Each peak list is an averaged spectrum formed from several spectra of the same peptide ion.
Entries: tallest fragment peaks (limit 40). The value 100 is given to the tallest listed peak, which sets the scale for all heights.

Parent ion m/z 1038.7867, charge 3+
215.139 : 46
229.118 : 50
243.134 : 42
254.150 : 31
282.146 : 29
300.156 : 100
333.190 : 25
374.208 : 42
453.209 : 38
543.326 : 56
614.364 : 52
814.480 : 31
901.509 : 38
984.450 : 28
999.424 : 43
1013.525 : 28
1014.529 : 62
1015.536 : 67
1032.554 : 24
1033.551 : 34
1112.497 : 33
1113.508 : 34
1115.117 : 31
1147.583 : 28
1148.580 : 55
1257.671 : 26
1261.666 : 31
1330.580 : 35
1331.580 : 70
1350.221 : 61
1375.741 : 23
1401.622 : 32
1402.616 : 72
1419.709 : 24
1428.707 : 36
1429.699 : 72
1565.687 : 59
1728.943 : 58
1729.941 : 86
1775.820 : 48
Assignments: 333.190 y2, 984.450 y8, 243.134 b2, 215.139 a2
Ranking:
1. ELMN[Deamidated]YDFTAQMENSLDQVANHEAEWK (0.35)
2. ELMNYDFTAQMEN[Deamidated]SLDQVANHEAEWK (0.25)
Same sequence; the site is what is uncertain.

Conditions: The sample material stems from Escherichia coli. Acquired with HCD fragmentation.